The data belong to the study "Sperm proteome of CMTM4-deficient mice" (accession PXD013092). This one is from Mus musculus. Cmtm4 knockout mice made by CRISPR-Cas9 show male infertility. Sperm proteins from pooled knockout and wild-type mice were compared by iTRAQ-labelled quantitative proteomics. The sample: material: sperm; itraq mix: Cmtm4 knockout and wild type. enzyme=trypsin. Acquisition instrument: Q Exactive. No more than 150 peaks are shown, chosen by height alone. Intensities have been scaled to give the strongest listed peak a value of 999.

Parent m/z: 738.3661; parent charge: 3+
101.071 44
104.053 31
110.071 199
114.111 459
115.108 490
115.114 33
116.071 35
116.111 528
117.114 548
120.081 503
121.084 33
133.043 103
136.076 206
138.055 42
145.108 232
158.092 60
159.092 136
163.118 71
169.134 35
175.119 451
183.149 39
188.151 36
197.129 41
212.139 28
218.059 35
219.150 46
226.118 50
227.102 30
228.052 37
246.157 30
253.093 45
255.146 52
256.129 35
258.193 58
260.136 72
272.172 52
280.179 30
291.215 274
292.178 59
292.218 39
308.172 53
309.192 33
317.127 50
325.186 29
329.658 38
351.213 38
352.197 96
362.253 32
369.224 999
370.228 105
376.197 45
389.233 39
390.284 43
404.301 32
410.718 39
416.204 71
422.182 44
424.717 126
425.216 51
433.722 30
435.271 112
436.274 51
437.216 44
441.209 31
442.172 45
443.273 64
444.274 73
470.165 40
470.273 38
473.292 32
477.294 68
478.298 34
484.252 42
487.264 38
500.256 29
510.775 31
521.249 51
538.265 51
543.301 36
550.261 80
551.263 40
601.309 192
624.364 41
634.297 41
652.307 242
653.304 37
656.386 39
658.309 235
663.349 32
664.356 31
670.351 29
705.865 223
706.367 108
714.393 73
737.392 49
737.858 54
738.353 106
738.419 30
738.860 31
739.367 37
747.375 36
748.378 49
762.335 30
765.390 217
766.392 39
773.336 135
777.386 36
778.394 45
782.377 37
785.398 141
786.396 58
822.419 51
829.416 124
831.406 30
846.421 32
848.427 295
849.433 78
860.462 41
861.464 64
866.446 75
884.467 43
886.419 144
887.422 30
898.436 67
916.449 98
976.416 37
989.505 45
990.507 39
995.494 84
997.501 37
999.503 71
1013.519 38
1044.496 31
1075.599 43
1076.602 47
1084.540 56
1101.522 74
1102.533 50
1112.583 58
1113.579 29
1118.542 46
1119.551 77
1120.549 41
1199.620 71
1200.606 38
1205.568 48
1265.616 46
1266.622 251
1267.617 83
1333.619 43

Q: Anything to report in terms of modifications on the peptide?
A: Yes, this peptide carries an iTRAQ 4-plex tag on the N-terminus and carbamidomethylation on C10.

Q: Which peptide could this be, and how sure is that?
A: (itraq4)-YETNLTFVGC(cam)VGMLDPPR
Match confidence: very high, 99%
Alternatives: none found

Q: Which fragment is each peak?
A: 104.053 imm. M; 114.111 reporter ion; 115.108 reporter ion; 115.114 reporter ion; 116.111 reporter ion; 117.114 reporter ion; 120.081 imm. F; 121.084 imm. F isotope; 133.043 imm. C(cam); 136.076 imm. Y; 145.108 whole tag; 158.092 y1-NH3; 175.119 y1; 218.059 internal GC(cam); 255.146 y2-NH3; 272.172 y2; 280.179 a1; 308.172 b1; 317.127 internal VGC(cam); 351.213 y3-H2O; 352.197 y3-NH3; 369.224 y3; 370.228 y3 isotope; 437.216 b2; 484.252 y4; 538.265 b3; 634.297 b4-H2O; 652.307 b4; 737.392 a5; 747.375 b5-H2O; 765.390 b5; 766.392 b5 isotope; 785.398 y7; 786.396 y7 isotope; 829.416 y15-H2O++; 848.427 b6-H2O; 849.433 b6-H2O isotope; 866.446 b6; 884.467 y8; 995.494 b7-H2O; 1013.519 b7; 1044.496 y9; 1101.522 y10; 1102.533 y10 isotope; 1112.583 b8; 1113.579 b8 isotope